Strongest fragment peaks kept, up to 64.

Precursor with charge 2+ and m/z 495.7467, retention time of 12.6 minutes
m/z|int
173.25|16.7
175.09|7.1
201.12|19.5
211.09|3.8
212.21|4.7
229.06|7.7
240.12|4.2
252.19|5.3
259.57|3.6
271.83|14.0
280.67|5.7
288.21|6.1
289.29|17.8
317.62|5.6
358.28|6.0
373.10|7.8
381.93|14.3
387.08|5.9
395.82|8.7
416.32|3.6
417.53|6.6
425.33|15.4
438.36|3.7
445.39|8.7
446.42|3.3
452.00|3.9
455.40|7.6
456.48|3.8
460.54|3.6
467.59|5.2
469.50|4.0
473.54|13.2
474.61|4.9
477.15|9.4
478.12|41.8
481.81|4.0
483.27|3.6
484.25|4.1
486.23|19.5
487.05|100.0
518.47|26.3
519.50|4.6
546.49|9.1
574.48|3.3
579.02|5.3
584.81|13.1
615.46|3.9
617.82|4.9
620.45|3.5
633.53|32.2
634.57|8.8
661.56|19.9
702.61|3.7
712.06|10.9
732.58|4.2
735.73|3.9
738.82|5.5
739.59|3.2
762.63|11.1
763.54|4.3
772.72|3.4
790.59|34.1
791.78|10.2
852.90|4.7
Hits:
* DLEEKSNR, probability 0.99
Mods: none | Formula: C39H67N13O17 | Monoisotopic mass: 989.4778 Da | Error: +1.1 ppm | Backbone bonds with an ion: 4 of 7 | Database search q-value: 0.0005 | Protein: Janus kinase and microtubule-interacting protein 2 (JAKMIP2, Q96AA8) | Protein positions: 800-807 | Organism: Homo sapiens
Interpreted peaks:
precursor-18^2+: 487.05
y5: 633.53
a2: 201.12
y2: 289.29
y6^2+: 381.93
y6: 762.63
y5 isotope: 634.57
y1: 175.09
y6 isotope: 763.54
b2-18: 211.09
b6: 702.61

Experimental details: The sample originates from Homo sapiens. Recorded for this sample: extract: FLAG immunoprecipitate. Protease used: trypsin. The mass spectrometer used for acquisition was LTQ Orbitrap XL. Fragment masses are of low resolution, good to about 0.5 m/z.